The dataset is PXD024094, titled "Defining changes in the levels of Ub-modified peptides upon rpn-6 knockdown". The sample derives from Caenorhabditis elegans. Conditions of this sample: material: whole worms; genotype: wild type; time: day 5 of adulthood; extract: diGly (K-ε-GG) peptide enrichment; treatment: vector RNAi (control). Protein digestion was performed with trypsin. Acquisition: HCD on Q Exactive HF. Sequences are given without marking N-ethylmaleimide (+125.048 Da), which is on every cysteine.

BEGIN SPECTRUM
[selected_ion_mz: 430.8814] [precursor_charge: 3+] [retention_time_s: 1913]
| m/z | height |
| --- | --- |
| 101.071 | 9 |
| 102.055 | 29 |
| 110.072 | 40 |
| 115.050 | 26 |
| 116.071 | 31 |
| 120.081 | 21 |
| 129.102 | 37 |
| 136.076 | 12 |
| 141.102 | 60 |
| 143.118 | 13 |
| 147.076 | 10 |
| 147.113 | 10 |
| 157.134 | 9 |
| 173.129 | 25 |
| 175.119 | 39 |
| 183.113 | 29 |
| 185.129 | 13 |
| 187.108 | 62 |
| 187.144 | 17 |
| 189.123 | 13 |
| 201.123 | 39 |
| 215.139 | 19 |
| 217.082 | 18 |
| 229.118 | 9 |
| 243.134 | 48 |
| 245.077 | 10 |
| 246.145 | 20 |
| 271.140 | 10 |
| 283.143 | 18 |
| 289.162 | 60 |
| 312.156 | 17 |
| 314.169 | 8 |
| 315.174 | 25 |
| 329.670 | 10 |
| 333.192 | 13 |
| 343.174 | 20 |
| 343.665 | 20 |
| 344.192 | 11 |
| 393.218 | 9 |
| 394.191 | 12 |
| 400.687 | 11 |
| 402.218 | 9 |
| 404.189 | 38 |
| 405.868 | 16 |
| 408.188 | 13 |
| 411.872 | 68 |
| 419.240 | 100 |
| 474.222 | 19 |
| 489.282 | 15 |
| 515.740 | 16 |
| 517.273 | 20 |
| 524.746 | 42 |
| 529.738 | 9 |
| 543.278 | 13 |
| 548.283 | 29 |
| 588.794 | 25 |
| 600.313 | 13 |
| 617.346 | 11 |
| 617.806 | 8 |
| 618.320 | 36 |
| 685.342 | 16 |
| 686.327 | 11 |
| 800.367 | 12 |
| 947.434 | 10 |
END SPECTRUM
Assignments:
imm(E) 102.055
imm(H) 110.072
imm(F) 120.081
y1 175.119
y5^2+ 343.174
b2 344.192
y6^2+ 400.687
y3-17 402.218
y3 419.240
y7^2+ 474.222
y8-18^2+ 515.740
y8^2+ 524.746
y4 548.283
y5 685.342
y6 800.367
y7 947.434
Candidates: {"K[GG]TFDHEPFR": "almost certain, 99%"}
Modifications: a diglycine remnant of ubiquitin on K1
Calculated monoisotopic mass: 1289.6153 Da
Intensity explained: 29%
From protein: MARVEL domain-containing protein (CELE_F17H10.2, Q19531)
Protein positions: 47-55
Species: Caenorhabditis elegans
Precursor neutral mass: 1289.622 Da
Peptide ends: one end was not made by the enzyme
Stretches of unproven order: P7-F8